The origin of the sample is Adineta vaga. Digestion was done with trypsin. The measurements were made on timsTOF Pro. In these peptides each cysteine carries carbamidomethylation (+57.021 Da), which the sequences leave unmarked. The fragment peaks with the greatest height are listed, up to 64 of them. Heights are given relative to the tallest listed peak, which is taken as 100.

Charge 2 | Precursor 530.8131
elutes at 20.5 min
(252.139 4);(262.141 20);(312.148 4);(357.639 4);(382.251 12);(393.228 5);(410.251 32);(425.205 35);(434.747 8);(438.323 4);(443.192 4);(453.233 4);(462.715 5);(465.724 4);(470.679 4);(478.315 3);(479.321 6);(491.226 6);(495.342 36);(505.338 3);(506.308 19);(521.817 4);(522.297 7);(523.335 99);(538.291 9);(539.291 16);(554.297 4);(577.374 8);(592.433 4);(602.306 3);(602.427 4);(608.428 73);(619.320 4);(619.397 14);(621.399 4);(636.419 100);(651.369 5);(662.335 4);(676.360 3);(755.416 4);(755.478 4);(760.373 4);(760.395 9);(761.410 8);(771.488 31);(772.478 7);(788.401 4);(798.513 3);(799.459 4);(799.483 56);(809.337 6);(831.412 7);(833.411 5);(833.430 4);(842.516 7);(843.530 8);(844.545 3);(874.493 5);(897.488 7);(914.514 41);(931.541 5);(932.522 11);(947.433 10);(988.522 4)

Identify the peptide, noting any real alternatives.
* RGPVIIYDK	99%

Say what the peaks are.
262.141 = y2 +DK | 425.205 = y3 +Y | 538.291 = y4 +I | 651.369 = y5 +I | 410.251 = b4 | 523.335 = b5 +I | 636.419 = b6 +I | 799.483 = b7 +Y | 914.514 = b8 +D | 393.228 = b4-NH3 | 506.308 = b5-NH3 | 619.397 = b6-NH3 | 897.488 = b8-NH3 | 495.342 = a5 | 608.428 = a6 | 771.488 = a7 | 522.297 = parent-NH3(2+)

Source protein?
Large ribosomal subunit protein uL4 C-terminal domain-containing protein (XAT740_LOCUS59915, A0A816GQN3, Adineta ricciae), residues 162 to 170 (not unique: other genes encoding it, 1).

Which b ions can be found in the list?
b4, b5, b6, b7 and b8.

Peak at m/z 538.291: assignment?
The signal at m/z 538.291 is annotated y4: the last 4 residues (IYDK), charge 1+.